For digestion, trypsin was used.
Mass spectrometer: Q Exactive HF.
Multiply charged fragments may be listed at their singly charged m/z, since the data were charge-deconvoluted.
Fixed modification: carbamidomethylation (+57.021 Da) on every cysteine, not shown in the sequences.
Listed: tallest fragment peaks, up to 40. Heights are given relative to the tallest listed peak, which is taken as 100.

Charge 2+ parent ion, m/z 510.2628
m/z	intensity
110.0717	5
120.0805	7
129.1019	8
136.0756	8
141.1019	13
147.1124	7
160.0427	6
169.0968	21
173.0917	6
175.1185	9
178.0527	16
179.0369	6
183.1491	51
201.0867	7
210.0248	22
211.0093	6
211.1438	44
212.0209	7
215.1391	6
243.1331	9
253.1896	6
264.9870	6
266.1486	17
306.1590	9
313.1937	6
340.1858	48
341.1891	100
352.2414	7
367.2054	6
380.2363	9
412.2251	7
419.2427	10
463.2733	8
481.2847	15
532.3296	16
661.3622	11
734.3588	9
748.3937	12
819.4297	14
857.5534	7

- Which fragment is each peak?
  a2+ 173.0917, y1+ 175.1185, b2+ 201.0867, y2+ 306.1590, y3+ 419.2427, y4+ 532.3296, y5+ 661.3622, y6+ 748.3937, y7+ 819.4297

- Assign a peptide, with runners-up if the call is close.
  EAASELLMR (99%)

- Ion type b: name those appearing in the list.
  b2.

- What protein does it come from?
  Spectrin beta chain, non-erythrocytic 1 (Sptbn1, Q62261), residues 1262 to 1270.

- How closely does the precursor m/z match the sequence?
  Error -0.7 ppm vs. calculated m/z 510.2631.

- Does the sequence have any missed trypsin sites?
  No missed cleavages.